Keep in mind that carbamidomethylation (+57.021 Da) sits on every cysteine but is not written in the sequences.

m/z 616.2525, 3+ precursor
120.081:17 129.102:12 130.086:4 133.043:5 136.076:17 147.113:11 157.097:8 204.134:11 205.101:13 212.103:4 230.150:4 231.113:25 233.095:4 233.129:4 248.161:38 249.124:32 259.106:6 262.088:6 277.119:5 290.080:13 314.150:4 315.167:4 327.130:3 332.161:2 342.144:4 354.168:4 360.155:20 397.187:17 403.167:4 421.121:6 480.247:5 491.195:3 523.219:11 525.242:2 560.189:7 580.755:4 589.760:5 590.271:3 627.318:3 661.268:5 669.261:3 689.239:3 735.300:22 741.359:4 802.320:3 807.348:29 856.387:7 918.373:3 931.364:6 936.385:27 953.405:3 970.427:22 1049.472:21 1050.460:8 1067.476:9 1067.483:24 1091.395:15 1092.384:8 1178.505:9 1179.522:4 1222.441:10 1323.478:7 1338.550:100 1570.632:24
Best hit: EFTMCEIEHFCDTK 0.99
Modifications: only the fixed ones; Formula: C78H115N19O27S3; Calculated mass: 1845.7372 Da; Precursor mass error: -0.8 ppm; Cleavages seen: 10 of 13; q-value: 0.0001; Organism: Trichoplusia ni; Neutral mass: 1845.736 Da
Fragment annotation:
Imm-F: 120.081
y1-H2O+: 129.102
y1-NH3+: 130.086
Imm-C(cam): 133.043
y1+: 147.113
internal TM-CO: 205.101
y2-H2O+: 230.150
internal TM: 233.095
y2+: 248.161
a2+: 249.124
b2-H2O+: 259.106
internal CE-CO: 262.088
b2+: 277.119
internal CE: 290.080
y5-NH3++: 327.130
b3-H2O+: 360.155
internal CEI: 403.167
internal MCE: 421.121
b4-H2O+: 491.195
y4+: 523.219
y8++: 525.242
internal HFCD: 560.189
y9-H2O++: 580.755
y9++: 589.760
y10-NH3++: 661.268
y11++: 735.300
y6+: 807.348
y7-H2O+: 918.373
y7+: 936.385
y8+: 1049.472
y9+: 1178.505
y10+: 1338.550
y12+: 1570.632

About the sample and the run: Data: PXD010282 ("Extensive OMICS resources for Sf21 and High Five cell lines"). The study covers Spodoptera frugiperda and Trichoplusia ni. Sample details: strain: High Five; material: cells; extract: tryptic peptides, high pH reversed-phase prefractionated; method: MaxQuant Andromeda peak list, HCD FTMS. Digestion was done with trypsin. Multiply charged fragments may be listed at their singly charged m/z, since the data were charge-deconvoluted.